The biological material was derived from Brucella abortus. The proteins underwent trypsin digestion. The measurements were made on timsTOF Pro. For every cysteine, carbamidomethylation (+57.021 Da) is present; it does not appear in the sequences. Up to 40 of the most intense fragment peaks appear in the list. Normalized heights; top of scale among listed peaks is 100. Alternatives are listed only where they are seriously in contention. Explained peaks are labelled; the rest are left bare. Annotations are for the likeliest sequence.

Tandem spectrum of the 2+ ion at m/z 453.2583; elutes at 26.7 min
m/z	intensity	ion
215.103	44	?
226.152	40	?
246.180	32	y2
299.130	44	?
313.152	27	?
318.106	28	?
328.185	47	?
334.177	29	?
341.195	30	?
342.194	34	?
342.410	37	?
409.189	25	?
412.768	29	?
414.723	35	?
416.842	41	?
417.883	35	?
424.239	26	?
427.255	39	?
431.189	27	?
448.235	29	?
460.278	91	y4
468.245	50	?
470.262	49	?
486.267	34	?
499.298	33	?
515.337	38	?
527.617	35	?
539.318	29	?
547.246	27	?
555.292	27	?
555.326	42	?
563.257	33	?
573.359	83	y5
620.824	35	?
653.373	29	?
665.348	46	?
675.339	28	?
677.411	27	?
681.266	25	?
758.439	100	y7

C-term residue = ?
Lysine [K].

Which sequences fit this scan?
FGQIVDVK (near certain, 98%)

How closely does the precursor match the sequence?
Taking 453.2582 as the calculated m/z, the error equals +0.3 ppm.

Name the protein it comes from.
Protein HflC (hflC, Q57CB2), residues 38 to 45.